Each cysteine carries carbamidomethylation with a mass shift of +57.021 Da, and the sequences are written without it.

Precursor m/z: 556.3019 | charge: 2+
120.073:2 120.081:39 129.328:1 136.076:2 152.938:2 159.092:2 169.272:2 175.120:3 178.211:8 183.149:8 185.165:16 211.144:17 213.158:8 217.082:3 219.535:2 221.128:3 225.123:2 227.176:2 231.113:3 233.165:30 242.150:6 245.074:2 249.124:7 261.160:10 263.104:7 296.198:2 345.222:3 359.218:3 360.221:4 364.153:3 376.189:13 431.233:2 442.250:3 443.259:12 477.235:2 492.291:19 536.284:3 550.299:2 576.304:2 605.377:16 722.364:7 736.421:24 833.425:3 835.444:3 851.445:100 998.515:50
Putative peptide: IFDMLFGLR
Confidence: confident
PTMs: none
Molecular formula: C53H82N12O12S
Theoretical neutral mass: 1110.5896 Da
Error: -0.3 ppm
Share of listed intensity explained: 68%
Bond coverage: 7 of 8
From protein: Tuberin (LOC113508080, A0A7E5X383)
Species: Trichoplusia ni
Measured neutral mass: 1110.589 Da
Order not fixed by the main ion series: G7-L8
Ions assigned: 175.120 is y1 +R, 345.222 is y3 +GL, 492.291 is y4 +F, 605.377 is y5 +L, 736.421 is y6 +M, 851.445 is y7 +D, 998.515 is y8 +F, 261.160 is b2 +IF, 376.189 is b3 +D, 833.425 is y7-H2O, 233.165 is a2, 263.104 is int. FD, 120.081 is F immonium

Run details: The study covers Spodoptera frugiperda and Trichoplusia ni. Proteolytic enzyme: trypsin. Fragment peaks have been charge-reduced to 1+ wherever their charge could be determined.